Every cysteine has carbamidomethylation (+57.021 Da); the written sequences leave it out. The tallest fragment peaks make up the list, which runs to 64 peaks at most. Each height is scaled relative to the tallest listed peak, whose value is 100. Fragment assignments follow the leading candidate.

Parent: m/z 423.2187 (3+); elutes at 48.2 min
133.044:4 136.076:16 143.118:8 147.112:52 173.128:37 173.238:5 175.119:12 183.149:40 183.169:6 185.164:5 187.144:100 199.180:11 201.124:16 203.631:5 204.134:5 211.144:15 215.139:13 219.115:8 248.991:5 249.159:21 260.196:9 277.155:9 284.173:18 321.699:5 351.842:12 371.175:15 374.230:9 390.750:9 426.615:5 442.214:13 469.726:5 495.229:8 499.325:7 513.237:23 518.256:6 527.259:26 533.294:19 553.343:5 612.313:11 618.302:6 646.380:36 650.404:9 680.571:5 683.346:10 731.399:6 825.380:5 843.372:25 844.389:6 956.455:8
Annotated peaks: C(cam) immonium 133.044 | y1 147.112 | internal LP-CO 183.149 | a2 187.144 | internal LP 211.144 | b2 215.139 | y2 284.173 | y10 3+ 351.842 | internal PLC 371.175 | internal PLCA 442.214 | y9-H2O 2+ 469.726 | y5-H2O 495.229 | y5 513.237 | y10-H2O 2+ 518.256 | y10 2+ 527.259 | y6 612.313 | y7 683.346 | y8-H2O 825.380 | y8 843.372 | y9 956.455
Peptide candidates:
1) TLPLCAVGGDHK: very high
Chemical formula: C54H90N16O17S
Explained intensity: 57%
Bonds covered: 8 of 11
Protein's organism: Cricetulus griseus
Order not shown by the fragments: T1-L2, G8-D10

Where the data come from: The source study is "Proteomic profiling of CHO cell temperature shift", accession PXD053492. The sample under study is from Cricetulus griseus. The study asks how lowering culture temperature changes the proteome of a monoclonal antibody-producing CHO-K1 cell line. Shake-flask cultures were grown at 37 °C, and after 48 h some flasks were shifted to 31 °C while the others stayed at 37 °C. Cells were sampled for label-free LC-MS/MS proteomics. Experimental condition: strain: CHO-K1 (monoclonal antibody producing); material: cells; medium: SFM-II; treatment: 37 °C (no shift). Protease used: trypsin. Mass spectrometer: Orbitrap Eclipse. Fragmentation method: HCD.